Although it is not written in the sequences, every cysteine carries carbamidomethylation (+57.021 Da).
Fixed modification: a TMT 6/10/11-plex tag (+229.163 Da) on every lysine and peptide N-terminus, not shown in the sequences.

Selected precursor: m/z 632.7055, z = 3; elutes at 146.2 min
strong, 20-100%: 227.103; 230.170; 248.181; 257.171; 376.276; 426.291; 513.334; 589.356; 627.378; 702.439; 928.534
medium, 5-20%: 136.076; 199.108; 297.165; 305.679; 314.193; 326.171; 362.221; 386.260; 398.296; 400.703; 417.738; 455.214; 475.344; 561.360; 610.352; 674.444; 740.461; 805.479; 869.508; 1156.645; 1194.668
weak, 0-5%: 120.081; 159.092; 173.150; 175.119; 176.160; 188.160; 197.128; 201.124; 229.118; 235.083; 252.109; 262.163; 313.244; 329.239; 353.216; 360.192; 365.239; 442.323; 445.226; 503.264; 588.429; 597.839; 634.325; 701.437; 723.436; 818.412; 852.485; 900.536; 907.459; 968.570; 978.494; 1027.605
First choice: PVYIPEVELNHK (prob. 0.99)
PTMs: only the fixed ones
Formula: C83[13C]8H144N18[15N]2O23
Calculated mass: 1895.0922 Da
Share of listed intensity explained: 80%
Bonds covered: 9 of 11
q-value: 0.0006
Species: Homo sapiens
Neutral mass: 1895.095 Da
Annotation: [(136.076, "imm Y"), (199.108, "int(PE-CO)"), (201.124, "int(EV-CO)"), (227.103, "int(PE)"), (229.118, "int(EV)"), (230.170, "cleaved tag"), (252.109, "int(NH)"), (257.171, "y2^2"), (305.679, "y3-NH3^2"), (314.193, "y3^2"), (326.171, "int(PEV)"), (362.221, "y4-NH3^2"), (376.276, "y1"), (398.296, "a2"), (426.291, "b2"), (455.214, "int(PEVE)"), (513.334, "y2"), (561.360, "a3"), (589.356, "b3"), (597.839, "y8^2"), (610.352, "y3-NH3"), (627.378, "y3"), (674.444, "a4"), (702.439, "b4"), (723.436, "y4-NH3"), (740.461, "y4"), (852.485, "y5-NH3"), (869.508, "y5"), (900.536, "a6"), (928.534, "b6"), (968.570, "y6"), (1027.605, "b7"), (1156.645, "b8"), (1194.668, "y8")]

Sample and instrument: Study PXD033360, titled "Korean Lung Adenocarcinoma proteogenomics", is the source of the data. The sample material stems from Homo sapiens. The sample: material: lung tissue; clinical group: never-smoker lung adenocarcinoma without EGFR or ALK alteration; extract: tryptic peptides, high-pH reversed-phase fraction, global proteome; fraction: 1. The protease used was trypsin. How were the spectra acquired? On Q Exactive, using HCD.